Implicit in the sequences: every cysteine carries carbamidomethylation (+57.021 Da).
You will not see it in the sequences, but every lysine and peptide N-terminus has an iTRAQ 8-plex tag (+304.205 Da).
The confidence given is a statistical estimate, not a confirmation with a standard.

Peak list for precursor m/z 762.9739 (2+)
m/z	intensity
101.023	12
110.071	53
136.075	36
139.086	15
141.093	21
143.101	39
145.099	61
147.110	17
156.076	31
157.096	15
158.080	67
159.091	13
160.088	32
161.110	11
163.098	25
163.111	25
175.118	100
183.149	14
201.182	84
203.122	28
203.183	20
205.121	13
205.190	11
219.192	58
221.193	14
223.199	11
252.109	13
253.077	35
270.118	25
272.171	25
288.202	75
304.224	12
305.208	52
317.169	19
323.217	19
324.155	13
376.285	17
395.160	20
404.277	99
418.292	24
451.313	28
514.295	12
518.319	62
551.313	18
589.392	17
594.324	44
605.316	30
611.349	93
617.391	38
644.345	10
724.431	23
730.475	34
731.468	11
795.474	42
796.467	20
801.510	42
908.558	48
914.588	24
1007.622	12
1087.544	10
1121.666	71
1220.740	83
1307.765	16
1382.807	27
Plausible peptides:
* VNVLALPPEIR (99%)
Chemical formula: C63[13C]7H121N18[15N]O18
Calculated mass: 1523.9342 Da
Precursor error: -0.6 ppm
Protein's organism: Penaeus vannamei
Neutral mass: 1523.933 Da
Termini: one end was not made by the enzyme
Order taken from the database: P8-E9
Marked peaks: 175.118 [y1], 288.202 [y2], 324.155 [internal PPE], 376.285 [a1], 404.277 [b1], 514.295 [y4], 518.319 [b2], 589.392 [a3], 594.324 [y5-NH3], 611.349 [y5], 617.391 [b3], 724.431 [y6], 730.475 [b4], 795.474 [y7], 801.510 [b5], 908.558 [y8], 914.588 [b6], 1007.622 [y9], 1121.666 [y10]

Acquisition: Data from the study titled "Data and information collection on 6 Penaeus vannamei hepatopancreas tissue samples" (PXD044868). Taxon: Penaeus vannamei. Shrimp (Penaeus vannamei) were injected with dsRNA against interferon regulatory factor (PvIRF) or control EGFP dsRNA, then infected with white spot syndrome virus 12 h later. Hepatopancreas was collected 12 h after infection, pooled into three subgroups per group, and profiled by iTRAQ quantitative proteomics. Sample details: material: hepatopancreas; treatment: white spot syndrome virus infection; time: 12 h post infection. Protease used: trypsin. Measurements were performed with Q Exactive HF as the instrument.